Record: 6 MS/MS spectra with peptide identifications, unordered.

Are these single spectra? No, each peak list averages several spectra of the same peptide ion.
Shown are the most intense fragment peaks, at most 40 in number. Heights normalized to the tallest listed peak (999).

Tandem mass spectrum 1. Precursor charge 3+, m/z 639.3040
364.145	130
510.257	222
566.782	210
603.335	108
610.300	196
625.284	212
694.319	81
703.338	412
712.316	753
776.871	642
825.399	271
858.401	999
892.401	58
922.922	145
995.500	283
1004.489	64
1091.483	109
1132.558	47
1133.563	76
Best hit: AEYFWSHGLISDATYR (very high, 99%)
Mods: none; Molecular formula: C89H122N22O26; Calculated monoisotopic mass: 1914.8901 Da
Explained peaks:
858.401	y(14)^2
712.316	y(6)
776.871	y(13)^2
703.338	y(12)^2
995.500	y(9)
825.399	y(7)
510.257	y(4)
625.284	y(5)
566.782	y(10)^2
610.300	y(11)^2
922.922	y(15)^2
364.145	b(3)
1091.483	b(9)
1132.558	y(10)

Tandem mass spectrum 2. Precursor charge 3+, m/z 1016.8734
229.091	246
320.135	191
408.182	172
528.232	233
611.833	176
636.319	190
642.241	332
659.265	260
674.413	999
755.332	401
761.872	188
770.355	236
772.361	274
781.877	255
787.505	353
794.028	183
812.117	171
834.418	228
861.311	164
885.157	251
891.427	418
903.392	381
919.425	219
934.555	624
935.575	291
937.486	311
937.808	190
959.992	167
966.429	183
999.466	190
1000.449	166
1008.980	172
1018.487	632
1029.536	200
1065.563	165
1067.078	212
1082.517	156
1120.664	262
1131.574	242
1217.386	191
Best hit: DAINNMLFVLGFNAFGGFSVFLPFLVAK (high, 90%)
Mods: none; Molecular formula: C149H218N32O35S; Calculated monoisotopic mass: 3047.5983 Da
Explained peaks:
674.413	y(6)
1018.487	b(9)
934.555	y(8)
891.427	a(8)
755.332	b(7)-NH3
787.505	y(7)
642.241	b(6)-NH3
772.361	b(7)
1120.664	y(10)
659.265	b(6)
229.091	NN internal
1131.574	b(10)
528.232	b(5)
919.425	b(8)
1000.449	b(9)-H2O
1065.563	y(20)^2

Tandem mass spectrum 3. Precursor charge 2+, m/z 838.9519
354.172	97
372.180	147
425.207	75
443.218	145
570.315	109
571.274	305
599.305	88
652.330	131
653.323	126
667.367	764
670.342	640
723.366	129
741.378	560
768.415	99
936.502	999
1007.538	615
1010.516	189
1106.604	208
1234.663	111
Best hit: ASAAAAQVAPATPPPATGK (high, 90%)
Mods: none; Molecular formula: C73H121N21O24; Calculated monoisotopic mass: 1675.8893 Da
Explained peaks:
936.502	y(10)
667.367	y(7)
670.342	b(8)
1007.538	y(11)
741.378	b(9)
571.274	b(7)
1106.604	y(12)
1010.516	b(12)
372.180	b(5)
443.218	b(6)
652.330	b(8)-H2O
723.366	b(9)-H2O
1234.663	y(13)
570.315	y(6)
768.415	y(8)
354.172	b(5)-H2O
425.207	b(6)-H2O

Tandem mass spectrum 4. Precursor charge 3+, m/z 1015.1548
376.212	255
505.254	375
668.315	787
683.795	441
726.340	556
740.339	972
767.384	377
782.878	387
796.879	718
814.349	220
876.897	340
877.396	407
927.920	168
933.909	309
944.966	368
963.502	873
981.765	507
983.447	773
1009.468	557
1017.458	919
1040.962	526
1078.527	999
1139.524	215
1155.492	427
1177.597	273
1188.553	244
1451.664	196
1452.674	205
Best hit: ALLHASGC[+57.0215]EDTPNILC[+57.0215]NVDPVVYETQK (high, 90%)
Mods: carbamidomethylation on C8 and carbamidomethylation on C16; Molecular formula: C130H207N35O45S2; Calculated monoisotopic mass: 3042.4427 Da
Explained peaks:
1078.527	y(9)
740.339	b(14)^2
963.502	y(8)
668.315	y(5)
983.447	b(18)^2
796.879	b(15)^2
1009.468	parent-NH3^3
726.340	y(12)^2
1040.962	b(19)^2
683.795	b(13)^2
1155.492	b(11)
877.396	b(16)^2 isotope
782.878	y(13)^2
767.384	y(6)
505.254	y(4)
944.966	y(16)^2
876.897	b(16)^2
933.909	b(17)^2
1177.597	y(10)
376.212	y(3)
1188.553	b(22)^2
1452.674	y(12) isotope
1451.664	y(12)

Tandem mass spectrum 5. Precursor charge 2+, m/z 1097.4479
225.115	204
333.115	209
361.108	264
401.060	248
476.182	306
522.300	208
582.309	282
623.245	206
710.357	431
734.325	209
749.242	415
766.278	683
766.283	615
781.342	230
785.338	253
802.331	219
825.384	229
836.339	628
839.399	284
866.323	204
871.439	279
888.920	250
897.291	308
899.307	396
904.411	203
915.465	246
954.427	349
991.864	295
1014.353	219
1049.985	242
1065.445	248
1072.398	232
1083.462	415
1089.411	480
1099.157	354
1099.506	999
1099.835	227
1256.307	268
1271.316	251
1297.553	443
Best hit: DNMYNQMDVEDEMYQLR (high, 90%)
Mods: none; Molecular formula: C90H136N24O34S3; Calculated monoisotopic mass: 2192.8813 Da
Explained peaks:
766.283	b(6)
1297.553	y(10)
710.357	y(5)
749.242	b(6)-NH3
1083.462	y(8)
954.427	y(7)
839.399	y(6)
361.108	b(3)
1065.445	y(8)-H2O
333.115	a(3)

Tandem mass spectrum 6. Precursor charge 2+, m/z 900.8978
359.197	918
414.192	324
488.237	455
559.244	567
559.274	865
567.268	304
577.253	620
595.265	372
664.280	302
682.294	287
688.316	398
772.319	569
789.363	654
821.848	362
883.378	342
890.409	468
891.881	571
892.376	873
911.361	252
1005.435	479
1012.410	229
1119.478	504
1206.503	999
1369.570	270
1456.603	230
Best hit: ASVSSYSNDTTEAESPR (very high, 99%)
Mods: none; Molecular formula: C72H113N21O33; Calculated monoisotopic mass: 1799.7810 Da
Explained peaks:
1206.503	y(11)
359.197	y(3)
892.376	parent-NH3^2
559.274	y(5)
789.363	y(7)
577.253	b(6)-H2O
891.881	parent-H2O^2
772.319	y(14)^2
1119.478	y(10)
1005.435	y(9)
890.409	y(8)
488.237	y(4)
688.316	y(6)
595.265	b(6)
821.848	y(15)^2
883.378	a(9)
414.192	b(5)-H2O
567.268	a(6)
664.280	b(7)-H2O
682.294	b(7)
1369.570	y(12)
911.361	b(9)
1456.603	y(13)
1012.410	b(10)

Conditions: This sample is of Zea mays origin. Ion dissociation was performed by CID.